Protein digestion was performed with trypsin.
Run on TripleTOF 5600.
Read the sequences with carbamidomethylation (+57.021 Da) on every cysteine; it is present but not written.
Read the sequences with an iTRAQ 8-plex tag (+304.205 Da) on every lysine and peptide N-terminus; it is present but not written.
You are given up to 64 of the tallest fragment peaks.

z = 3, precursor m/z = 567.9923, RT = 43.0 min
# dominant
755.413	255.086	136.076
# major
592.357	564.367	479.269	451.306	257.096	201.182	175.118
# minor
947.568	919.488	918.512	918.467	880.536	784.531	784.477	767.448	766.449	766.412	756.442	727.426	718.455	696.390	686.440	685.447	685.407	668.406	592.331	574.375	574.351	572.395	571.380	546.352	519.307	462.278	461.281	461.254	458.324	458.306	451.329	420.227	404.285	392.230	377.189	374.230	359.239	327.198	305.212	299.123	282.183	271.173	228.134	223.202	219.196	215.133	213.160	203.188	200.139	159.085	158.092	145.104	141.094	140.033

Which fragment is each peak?
136.08 = Imm-Y, 158.09 = y1-17, 175.12 = y1, 271.17 = y2-17, 305.21 = intact tag, 359.24 = y3, 458.31 = y4, 479.27 = b2, 564.37 = a3, 574.35 = b3-18, 592.36 = b3, 668.41 = y6-17, 685.45 = y6, 727.43 = a4, 755.41 = b4, 947.57 = y8

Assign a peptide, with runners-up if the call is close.
- SSLYYVNLVAIR | 99%

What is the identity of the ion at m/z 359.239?
The peak at m/z 359.239 belongs to y3, i.e. the last 3 residues (AIR), charge 1+.

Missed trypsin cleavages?
There are none.